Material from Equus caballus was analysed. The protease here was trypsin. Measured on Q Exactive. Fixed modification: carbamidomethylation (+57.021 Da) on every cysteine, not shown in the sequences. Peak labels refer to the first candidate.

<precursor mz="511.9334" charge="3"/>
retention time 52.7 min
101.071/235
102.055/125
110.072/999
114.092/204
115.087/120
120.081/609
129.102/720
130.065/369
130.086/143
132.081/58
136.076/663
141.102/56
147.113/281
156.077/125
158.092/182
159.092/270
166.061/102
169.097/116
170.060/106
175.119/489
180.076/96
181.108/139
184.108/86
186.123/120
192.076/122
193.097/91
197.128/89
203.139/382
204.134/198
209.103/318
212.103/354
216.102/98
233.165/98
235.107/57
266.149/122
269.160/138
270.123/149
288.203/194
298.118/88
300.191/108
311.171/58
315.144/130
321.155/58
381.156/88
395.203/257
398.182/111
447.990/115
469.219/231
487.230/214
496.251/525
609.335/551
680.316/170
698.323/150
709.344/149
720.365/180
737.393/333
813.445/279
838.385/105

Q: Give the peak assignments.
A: 175.119 -> y1, 395.203 -> y3, 496.251 -> y4, 609.335 -> y5, 737.393 -> y6, 315.144 -> b2, 487.230 -> b4, 698.323 -> b6, 158.092 -> y1-17, 321.155 -> y2-17, 720.365 -> y6-17, 298.118 -> b2-17, 398.182 -> b3-18, 469.219 -> b4-18, 680.316 -> b6-18, 101.071 -> a1, 311.171 -> PNV internal, 136.076 -> imm(Y), 159.092 -> imm(W)

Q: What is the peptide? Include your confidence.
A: QWTAPNVQLTGYR
Probability: 99%

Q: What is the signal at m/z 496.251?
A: m/z 496.251: y4, the last 4 residues (TGYR), charge 1+.